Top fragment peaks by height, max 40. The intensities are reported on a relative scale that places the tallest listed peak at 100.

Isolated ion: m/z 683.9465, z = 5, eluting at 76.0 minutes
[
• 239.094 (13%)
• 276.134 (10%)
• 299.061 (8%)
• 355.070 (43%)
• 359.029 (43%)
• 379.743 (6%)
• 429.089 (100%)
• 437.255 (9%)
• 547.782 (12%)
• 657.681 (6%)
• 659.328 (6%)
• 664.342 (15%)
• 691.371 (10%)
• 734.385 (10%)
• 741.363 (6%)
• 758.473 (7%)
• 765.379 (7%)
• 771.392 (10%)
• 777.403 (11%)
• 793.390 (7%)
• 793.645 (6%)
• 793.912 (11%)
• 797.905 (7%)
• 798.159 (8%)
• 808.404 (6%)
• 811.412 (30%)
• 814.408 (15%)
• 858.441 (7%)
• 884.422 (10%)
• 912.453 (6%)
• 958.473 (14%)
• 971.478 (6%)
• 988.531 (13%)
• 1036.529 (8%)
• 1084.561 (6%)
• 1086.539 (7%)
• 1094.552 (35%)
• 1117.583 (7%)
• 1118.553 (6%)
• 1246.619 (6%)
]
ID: DLLNHAFFQEETGVRVELAEEDDGEKIAIK (prob. 0.90)
Modified residues: none
Molecular formula: C150H235N39O52
Calculated mass: 3414.6943 Da
Error: +0.5 ppm
Backbone bonds with an ion: 13 of 29
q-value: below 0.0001
Protein match: Serine/threonine-protein kinase WNK1 (Wnk1, P83741)
Position in protein: 472-501
Protein's organism: Mus musculus
Neutral mass: 3414.696 Da
Order not fixed by the main ion series: D1-A6, G13-L18, G24-K30
Assigned peaks:
- 811.41: b7
- 664.34: b6
- 958.47: b8
- 988.53: y9
- 777.40: y21^3
- 691.37: y19^3
- 771.39: y14-H2O^2
- 734.39: y20^3
- 437.26: y8^2
- 1036.53: y19^2
- 1117.58: y10
- 793.39: b7-H2O
- 758.47: y7
- 1086.54: b9
- 659.33: y12^2
- 379.74: y7^2
- 657.68: y18^3
- 1246.62: y11

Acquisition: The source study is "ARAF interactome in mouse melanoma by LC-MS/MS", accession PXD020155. The sample was obtained from Mus musculus. Recorded for this sample: strain: NRAS-mutated mouse melanoma cells; material: cultured melanoma cells; medium: HAM F-12 with 10% fetal bovine serum; extract: anti-ARAF immunoprecipitation, on-bead tryptic digest. The protein sample was treated with trypsin for digestion. Instrument: Q Exactive HF-X; fragmentation: HCD.